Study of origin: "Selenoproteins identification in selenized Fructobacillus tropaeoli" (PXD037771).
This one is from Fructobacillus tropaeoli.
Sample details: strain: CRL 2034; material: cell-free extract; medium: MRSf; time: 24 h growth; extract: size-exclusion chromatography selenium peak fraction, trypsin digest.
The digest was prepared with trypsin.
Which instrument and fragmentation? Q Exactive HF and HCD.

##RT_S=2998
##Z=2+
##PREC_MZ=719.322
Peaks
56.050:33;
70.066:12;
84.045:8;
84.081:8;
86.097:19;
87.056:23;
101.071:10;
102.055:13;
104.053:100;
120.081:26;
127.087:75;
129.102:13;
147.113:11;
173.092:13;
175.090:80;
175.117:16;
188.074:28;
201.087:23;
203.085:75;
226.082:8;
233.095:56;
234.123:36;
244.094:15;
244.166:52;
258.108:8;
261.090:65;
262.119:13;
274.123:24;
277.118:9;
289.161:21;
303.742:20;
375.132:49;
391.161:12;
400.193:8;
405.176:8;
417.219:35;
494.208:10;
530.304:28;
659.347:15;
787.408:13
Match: MENFEQELQNR 90%
Modifications: none
Molecular formula: C59H92N18O22S
Matched intensity: 56%
Bonds covered: 8 of 10
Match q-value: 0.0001
Order taken from the database: M1-E2, F4-E5
Ion assignments: 84.05 is immonium E-H2O; 86.10 is immonium L/I; 87.06 is immonium N; 101.07 is immonium Q; 102.06 is immonium E; 104.05 is immonium M; 120.08 is immonium F; 175.12 is y1; 226.08 is internal EN-H2O; 233.10 is a2; 234.12 is internal NF-CO; 244.09 is internal EN; 258.11 is internal EQ; 261.09 is b2; 262.12 is internal NF; 277.12 is internal FE; 289.16 is y2; 375.13 is b3; 391.16 is internal ENF; 400.19 is y3-NH3; 405.18 is internal FEQ; 417.22 is y3; 530.30 is y4; 659.35 is y5; 787.41 is y6